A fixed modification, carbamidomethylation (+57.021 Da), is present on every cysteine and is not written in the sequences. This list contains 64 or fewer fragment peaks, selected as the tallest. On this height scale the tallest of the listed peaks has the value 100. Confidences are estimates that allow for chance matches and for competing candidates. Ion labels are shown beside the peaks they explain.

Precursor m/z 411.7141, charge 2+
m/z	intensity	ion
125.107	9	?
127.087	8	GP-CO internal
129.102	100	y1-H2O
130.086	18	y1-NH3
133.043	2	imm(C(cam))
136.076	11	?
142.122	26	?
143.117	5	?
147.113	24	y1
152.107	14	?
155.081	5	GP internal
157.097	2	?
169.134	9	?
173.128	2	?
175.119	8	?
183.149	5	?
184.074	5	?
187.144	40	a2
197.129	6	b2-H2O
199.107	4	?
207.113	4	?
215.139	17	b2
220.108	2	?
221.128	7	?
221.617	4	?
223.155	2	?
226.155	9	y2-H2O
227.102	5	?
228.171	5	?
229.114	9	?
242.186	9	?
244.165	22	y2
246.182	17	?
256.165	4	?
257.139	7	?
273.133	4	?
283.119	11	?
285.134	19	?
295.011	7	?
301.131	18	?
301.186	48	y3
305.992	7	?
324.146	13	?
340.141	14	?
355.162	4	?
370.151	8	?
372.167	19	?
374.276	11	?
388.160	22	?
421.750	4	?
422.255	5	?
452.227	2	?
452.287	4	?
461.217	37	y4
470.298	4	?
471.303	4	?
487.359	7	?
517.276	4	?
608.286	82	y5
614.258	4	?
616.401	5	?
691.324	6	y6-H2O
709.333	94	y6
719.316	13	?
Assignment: LTFCGPK - confident
PTMs: only the fixed ones; Calculated mass: 821.4106 Da; Bond coverage: 6 of 6; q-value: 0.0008; Neutral mass: 821.414 Da; Cleavage: one end was not made by the enzyme; Residues whose order the peaks leave open: none

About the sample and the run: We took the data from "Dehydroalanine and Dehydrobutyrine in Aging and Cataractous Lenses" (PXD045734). Sampled organism(s): Homo sapiens. Sample conditions: material: lens fiber cells; extract: urea-insoluble fraction; lens region: cortex. The protease used was trypsin. Spectra were acquired by HCD fragmentation; the instrument was Q Exactive.